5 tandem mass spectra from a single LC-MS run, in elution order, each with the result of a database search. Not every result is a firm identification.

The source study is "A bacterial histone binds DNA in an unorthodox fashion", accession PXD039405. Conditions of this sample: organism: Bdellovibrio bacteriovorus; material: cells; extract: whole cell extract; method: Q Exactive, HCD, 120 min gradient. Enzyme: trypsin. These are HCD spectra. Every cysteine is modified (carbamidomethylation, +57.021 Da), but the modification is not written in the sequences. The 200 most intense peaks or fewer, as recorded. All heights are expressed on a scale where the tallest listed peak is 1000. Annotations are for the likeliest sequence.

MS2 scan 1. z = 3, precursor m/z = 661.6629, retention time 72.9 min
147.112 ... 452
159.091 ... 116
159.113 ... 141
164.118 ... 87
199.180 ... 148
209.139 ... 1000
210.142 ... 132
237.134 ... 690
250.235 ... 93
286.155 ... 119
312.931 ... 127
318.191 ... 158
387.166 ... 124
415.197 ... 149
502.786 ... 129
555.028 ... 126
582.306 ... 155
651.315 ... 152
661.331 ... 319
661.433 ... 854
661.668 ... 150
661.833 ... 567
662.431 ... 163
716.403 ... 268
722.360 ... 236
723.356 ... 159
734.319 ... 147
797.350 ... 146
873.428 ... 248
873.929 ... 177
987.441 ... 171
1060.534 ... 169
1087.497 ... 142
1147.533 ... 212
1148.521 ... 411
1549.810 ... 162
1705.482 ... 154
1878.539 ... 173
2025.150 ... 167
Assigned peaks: 147.112 -> y1, 159.091 -> imm. W, 209.139 -> a2, 210.142 -> a2 iso1, 237.134 -> b2, 286.155 -> internal VW, 318.191 -> b3-H2O, 387.166 -> internal WEA, 415.197 -> internal VWE, 651.315 -> b5, 661.331 -> precursor+++, 661.668 -> precursor+++ iso1, 716.403 -> y6, 722.360 -> b6, 873.428 -> y15++, 873.929 -> y15++ iso1, 1147.533 -> y10
Suggested sequence: HVVWEALSNDDVREGQK with an M+1 precursor
Est. probability: 90%
Theoretical neutral mass: 1980.9654 Da
Explained intensity: 51%
Cleavages seen: 6 of 16
Species: Bdellovibrio bacteriovorus
Neutral mass: 1981.967 Da (M+1 peak)

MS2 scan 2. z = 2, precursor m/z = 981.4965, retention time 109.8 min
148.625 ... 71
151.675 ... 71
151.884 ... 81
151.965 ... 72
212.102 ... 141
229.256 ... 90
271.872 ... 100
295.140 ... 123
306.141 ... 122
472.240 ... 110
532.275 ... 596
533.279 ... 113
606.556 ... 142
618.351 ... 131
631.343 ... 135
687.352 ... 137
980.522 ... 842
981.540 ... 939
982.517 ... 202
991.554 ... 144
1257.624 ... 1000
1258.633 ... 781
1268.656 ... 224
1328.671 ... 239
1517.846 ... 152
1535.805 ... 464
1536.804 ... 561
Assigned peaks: 532.275 -> y5, 533.279 -> y5 iso1, 631.343 -> y6, 687.352 -> b7-H2O, 1257.624 -> y12, 1258.633 -> y12 iso1, 1328.671 -> y13
Suggested sequence: FGINTTAPSEALEVN(+0.98)GNVK
Est. probability: 45%
Alternative assignments: FGINTTAPSEALEVNGN(+0.98)VK, 10%; other, 45%
These differ only in where the modification sits.
Neutral mass: 1960.978 Da

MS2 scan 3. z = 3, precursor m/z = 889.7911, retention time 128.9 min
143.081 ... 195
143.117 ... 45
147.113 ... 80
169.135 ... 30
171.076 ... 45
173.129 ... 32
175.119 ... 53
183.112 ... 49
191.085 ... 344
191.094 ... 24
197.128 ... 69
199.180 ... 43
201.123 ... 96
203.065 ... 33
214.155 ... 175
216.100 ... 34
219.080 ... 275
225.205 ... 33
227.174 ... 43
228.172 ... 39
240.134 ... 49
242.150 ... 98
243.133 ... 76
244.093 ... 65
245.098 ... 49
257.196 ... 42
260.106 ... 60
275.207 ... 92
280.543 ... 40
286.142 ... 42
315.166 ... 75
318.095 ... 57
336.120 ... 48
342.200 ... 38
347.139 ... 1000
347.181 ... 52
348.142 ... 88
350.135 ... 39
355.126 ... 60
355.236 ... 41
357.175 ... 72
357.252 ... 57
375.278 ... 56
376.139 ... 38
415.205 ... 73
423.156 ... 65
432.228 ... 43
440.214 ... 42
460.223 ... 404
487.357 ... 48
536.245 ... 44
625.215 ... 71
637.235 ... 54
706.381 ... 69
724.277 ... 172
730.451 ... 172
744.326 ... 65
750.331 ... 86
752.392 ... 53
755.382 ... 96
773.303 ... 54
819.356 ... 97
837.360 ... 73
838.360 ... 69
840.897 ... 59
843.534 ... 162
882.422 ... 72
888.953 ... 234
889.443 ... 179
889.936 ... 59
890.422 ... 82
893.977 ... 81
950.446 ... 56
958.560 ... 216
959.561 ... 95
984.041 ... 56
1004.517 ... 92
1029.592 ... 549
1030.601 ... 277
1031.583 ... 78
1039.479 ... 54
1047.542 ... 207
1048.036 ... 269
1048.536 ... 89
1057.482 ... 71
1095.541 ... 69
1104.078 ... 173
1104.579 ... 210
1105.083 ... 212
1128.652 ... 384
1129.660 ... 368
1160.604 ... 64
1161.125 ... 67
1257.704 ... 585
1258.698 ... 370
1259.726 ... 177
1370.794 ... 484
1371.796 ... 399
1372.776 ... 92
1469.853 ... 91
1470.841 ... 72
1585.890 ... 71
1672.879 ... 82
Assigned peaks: 147.113 -> y1, 173.129 -> internal LS-CO, 183.112 -> internal LS-H2O, 191.085 -> a2, 199.180 -> internal IL-CO, 201.123 -> internal LS, 203.065 -> internal DS, 214.155 -> internal QI-CO, 216.100 -> internal NE-CO, 219.080 -> b2, 227.174 -> internal IL, 228.172 -> internal VK, 242.150 -> internal QI, 243.133 -> internal LE, 244.093 -> internal NE, 257.196 -> y2-H2O, 260.106 -> internal MQ, 275.207 -> y2, 286.142 -> internal VAD, 318.095 -> internal DSD, 336.120 -> internal GYD, 342.200 -> internal VLE, 347.139 -> b3, 348.142 -> b3 iso1, 355.236 -> internal QIL, 357.175 -> internal INE, 357.252 -> y3-NH3, 432.228 -> a4, 460.223 -> b4, 487.357 -> y4, 730.451 -> y6, 843.534 -> y7, 893.977 -> y16++, 958.560 -> y8, 959.561 -> y8 iso1, 1029.592 -> y9, 1030.601 -> y9 iso1, 1047.542 -> y19++, 1048.036 -> y19++ iso1, 1048.536 -> y19++ iso2, 1104.078 -> y20++, 1104.579 -> y20++ iso1, 1105.083 -> y20++ iso2, 1128.652 -> y10, 1129.660 -> y10 iso1, 1160.604 -> y21++, 1257.704 -> y11, 1258.698 -> y11 iso1, 1370.794 -> y12, 1371.796 -> y12 iso1, 1469.853 -> y13
Suggested sequence: SMQILSGYDSDVLEVADINEIVKK with an M+1 precursor
Est. probability: 99%
Theoretical neutral mass: 2665.3520 Da
Explained intensity: 70%
Cleavages seen: 16 of 23
Species: Bdellovibrio bacteriovorus
Neutral mass: 2666.351 Da (M+1 peak)

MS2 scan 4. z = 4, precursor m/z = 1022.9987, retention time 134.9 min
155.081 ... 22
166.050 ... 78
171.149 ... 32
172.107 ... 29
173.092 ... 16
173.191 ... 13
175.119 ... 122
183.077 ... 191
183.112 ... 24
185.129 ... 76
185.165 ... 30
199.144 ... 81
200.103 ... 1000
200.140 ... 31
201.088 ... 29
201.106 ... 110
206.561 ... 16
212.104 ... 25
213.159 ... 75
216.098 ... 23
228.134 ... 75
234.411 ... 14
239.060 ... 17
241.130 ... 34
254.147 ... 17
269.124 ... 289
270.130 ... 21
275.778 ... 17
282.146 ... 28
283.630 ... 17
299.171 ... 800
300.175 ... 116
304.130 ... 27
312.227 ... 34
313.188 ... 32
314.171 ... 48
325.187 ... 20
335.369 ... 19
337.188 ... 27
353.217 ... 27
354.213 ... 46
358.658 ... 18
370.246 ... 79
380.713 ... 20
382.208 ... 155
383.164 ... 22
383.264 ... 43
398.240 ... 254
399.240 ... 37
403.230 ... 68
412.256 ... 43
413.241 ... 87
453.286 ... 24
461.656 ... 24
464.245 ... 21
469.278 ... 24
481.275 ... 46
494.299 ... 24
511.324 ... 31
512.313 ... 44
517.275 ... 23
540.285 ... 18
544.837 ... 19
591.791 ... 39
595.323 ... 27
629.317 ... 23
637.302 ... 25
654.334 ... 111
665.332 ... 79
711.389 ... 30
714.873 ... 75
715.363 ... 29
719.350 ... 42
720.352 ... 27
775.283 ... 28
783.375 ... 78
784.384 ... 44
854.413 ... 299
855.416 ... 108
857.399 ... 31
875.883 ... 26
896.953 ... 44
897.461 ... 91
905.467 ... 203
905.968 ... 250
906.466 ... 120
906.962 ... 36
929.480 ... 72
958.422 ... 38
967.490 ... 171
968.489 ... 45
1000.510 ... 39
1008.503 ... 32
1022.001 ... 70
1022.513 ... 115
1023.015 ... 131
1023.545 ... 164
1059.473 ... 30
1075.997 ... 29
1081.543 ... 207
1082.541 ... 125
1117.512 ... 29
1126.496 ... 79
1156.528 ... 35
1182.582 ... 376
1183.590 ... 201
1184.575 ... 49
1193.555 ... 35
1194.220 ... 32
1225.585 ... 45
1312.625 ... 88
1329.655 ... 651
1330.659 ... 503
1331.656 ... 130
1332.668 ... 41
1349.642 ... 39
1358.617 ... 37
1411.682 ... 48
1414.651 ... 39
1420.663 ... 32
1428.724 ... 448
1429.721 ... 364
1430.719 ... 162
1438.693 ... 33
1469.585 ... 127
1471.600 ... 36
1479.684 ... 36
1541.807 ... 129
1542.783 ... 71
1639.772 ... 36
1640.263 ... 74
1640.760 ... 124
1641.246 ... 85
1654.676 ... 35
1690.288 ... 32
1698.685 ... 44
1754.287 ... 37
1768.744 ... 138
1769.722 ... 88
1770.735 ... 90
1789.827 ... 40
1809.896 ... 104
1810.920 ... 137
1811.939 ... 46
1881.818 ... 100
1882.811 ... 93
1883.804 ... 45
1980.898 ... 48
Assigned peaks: 155.081 -> internal PG, 171.149 -> internal VV-CO, 172.107 -> a2, 173.092 -> internal AE-CO, 175.119 -> y1, 183.077 -> b2-NH3, 185.129 -> internal IA, 185.165 -> internal VI-CO, 199.144 -> internal VV, 200.103 -> b2, 200.140 -> internal QV-CO, 201.088 -> internal AE, 201.106 -> b2 iso1, 212.104 -> internal NP, 213.159 -> internal VI, 216.098 -> internal TN, 228.134 -> internal QV, 269.124 -> internal NPG, 282.146 -> b3-NH3, 299.171 -> b3, 300.175 -> b3 iso1, 312.227 -> internal VVI, 314.171 -> internal IAE, 370.246 -> a4, 382.208 -> internal PGNI, 383.264 -> internal VVIA, 398.240 -> b4, 399.240 -> b4 iso1, 403.230 -> y3, 413.241 -> internal VIAE, 481.275 -> internal PGNIV, 494.299 -> b5-NH3, 511.324 -> b5, 540.285 -> y4, 591.791 -> y10++, 637.302 -> y5-NH3, 654.334 -> y5, 665.332 -> y11++, 714.873 -> y12++, 783.375 -> y6, 784.384 -> y6 iso1, 854.413 -> y7, 855.416 -> y7 iso1, 896.953 -> y16-NH3++, 897.461 -> y16-NH3++ iso1, 905.467 -> y16++, 905.968 -> y16++ iso1, 906.466 -> y16++ iso2, 906.962 -> y16++ iso3, 967.490 -> y8, 968.489 -> y8 iso1, 1081.543 -> y9, 1082.541 -> y9 iso1, 1182.582 -> y10, 1183.590 -> y10 iso1, 1312.625 -> y11-NH3, 1329.655 -> y11, 1330.659 -> y11 iso1, 1331.656 -> y11 iso2, 1332.668 -> y11 iso3, 1411.682 -> y12-NH3, 1428.724 -> y12, 1429.721 -> y12 iso1, 1430.719 -> y12 iso2, 1541.807 -> y13
Suggested sequence: AQVVIAEVSSFMLEHCDTFNPGNIVFTNLAENHLDR with an M+1 precursor
Est. probability: 70%
Alternative assignments: AQVVIAEVSSFMLEHCDTFN(+0.98)PGNIVFTNLAENHLDR, 15%; AQVVIAEVSSFMLEHCDTFNPGN(+0.98)IVFTNLAENHLDR, 10%
Either deamidation, or the instrument picked a heavier isotope.
Species: Bdellovibrio bacteriovorus
Neutral mass: 4087.966 Da (M+1 peak)

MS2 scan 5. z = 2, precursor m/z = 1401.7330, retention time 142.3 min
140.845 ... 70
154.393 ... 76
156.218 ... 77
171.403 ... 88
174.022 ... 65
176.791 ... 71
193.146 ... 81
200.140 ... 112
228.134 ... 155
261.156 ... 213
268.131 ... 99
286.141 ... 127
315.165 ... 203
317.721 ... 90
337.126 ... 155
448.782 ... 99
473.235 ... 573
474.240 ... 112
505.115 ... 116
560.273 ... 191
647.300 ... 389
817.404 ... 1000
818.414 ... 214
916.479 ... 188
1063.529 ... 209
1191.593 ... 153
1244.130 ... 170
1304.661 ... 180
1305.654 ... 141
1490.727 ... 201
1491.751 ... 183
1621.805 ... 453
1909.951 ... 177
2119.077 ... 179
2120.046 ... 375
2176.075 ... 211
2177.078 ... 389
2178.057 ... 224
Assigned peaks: 200.140 -> a2, 228.134 -> b2, 261.156 -> y2, 268.131 -> internal SPT-H2O, 286.141 -> internal SPT, 315.165 -> b3, 473.235 -> y4, 474.240 -> y4 iso1, 560.273 -> y5, 647.300 -> y6, 817.404 -> y8, 818.414 -> y8 iso1, 916.479 -> y9, 1063.529 -> y10, 1191.593 -> y11, 1244.130 -> y24++, 1304.661 -> y12, 1305.654 -> y12 iso1, 1490.727 -> y14, 1621.805 -> y15, 2119.077 -> y20, 2176.075 -> y21, 2177.078 -> y21 iso1
Suggested sequence: NISPTLGPISSIMGEIQFVGLSSPDNK with an M+1 precursor
Est. probability: 90%
Theoretical neutral mass: 2800.4317 Da
Explained intensity: 75%
Cleavages seen: 15 of 26
Species: Bdellovibrio bacteriovorus
Neutral mass: 2801.451 Da (M+1 peak)